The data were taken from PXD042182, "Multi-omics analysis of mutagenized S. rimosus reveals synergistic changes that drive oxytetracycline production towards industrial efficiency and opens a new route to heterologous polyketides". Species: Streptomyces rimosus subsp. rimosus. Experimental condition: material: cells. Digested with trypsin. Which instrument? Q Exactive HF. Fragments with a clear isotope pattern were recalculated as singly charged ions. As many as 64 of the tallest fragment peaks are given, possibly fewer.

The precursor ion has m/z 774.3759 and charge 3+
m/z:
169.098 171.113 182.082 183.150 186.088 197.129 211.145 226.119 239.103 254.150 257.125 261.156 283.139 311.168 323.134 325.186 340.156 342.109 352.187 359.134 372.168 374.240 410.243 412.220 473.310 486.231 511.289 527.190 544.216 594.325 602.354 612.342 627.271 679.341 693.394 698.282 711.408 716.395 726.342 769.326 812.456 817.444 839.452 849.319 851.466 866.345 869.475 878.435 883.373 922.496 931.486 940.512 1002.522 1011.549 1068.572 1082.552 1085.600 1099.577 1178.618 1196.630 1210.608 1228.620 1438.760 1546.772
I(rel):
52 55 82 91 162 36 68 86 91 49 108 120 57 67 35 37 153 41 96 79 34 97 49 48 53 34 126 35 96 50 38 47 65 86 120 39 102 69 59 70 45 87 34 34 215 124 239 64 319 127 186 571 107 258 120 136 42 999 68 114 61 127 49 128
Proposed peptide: ANWGDPQNPLEPANTNEVLGGK
How sure: 99%
Mass error: -1.1 ppm | Matched intensity: 51% | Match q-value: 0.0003 | From protein: Oligopeptide-binding protein OppA (oppA2, A0ABY3YZP0) | Location: 39-60 | Organism: Streptomyces rimosus | Precursor neutral mass: 2320.106 Da | Order not shown by the fragments: A1-N2, G4-D5, P6-Q7, P9-L10, G20-K22
Peak labels: y3 = 261.156 | y4 = 374.240 | y5 = 473.310 | y6 = 602.354 | y7 = 716.395 | y8 = 817.444 | y9 = 931.486 | y10 = 1002.522 | y11 = 1099.577 | y12 = 1228.620 | y14 = 1438.760 | b2 = 186.088 | b3 = 372.168 | b5 = 544.216 | b7 = 769.326 | b8 = 883.373 | y11-17 = 1082.552 | y12-18 = 1210.608 | b5-17 = 527.190 | b8-17 = 866.345 | int(PA) = 169.098 | int(LG) = 171.113 | int(PL-28) = 183.150 | int(PL) = 211.145 | int(PQ) = 226.119 | int(PAN) = 283.139 | int(NPL) = 325.186 | int(WGD) = 359.134 | int(PANTNE) = 627.271 | int(PQNPLE) = 679.341